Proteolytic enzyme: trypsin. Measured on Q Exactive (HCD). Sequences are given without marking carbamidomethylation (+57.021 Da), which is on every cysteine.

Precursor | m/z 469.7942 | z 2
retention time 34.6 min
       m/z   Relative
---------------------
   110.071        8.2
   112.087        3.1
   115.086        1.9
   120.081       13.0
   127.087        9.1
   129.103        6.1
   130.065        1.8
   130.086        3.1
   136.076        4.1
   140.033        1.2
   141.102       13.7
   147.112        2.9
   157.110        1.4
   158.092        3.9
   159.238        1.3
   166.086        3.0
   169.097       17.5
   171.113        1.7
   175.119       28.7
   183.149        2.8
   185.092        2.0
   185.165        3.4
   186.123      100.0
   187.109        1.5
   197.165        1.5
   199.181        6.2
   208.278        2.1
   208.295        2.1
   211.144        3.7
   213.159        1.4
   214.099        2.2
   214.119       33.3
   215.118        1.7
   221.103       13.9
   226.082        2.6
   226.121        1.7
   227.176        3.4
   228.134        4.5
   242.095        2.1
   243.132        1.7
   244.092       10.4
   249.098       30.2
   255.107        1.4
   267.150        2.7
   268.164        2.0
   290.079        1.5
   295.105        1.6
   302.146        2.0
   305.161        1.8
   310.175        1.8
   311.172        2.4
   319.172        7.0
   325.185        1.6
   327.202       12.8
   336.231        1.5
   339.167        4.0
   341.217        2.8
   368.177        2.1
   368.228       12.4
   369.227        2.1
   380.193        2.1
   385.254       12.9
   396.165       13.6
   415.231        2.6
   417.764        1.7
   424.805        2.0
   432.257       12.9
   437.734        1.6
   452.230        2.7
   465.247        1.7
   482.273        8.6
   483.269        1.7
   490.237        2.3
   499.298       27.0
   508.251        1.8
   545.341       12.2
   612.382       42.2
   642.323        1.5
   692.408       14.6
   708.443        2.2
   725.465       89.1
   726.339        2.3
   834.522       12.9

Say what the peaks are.
y1 (175.119), y3 (385.254), y4 (499.298), y5 (612.382), y6 (725.465), b2 (214.119), b3 (327.202), y1-H2O (157.110), y1-NH3 (158.092), y3-NH3 (368.228), y4-NH3 (482.273), y6-NH3 (708.443), b3-NH3 (310.175), a2 (186.123), PI-CO internal (183.149), VL-CO internal (185.165), LI-CO internal (199.181), PI internal (211.144), VL internal (213.159), LI internal (227.176), IN internal (228.134), INP internal (325.185), LIN internal (341.217), Imm-R-NH3 (112.087)

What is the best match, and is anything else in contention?
NVLINPIR
Estimated confidence: 95%
Could also be: none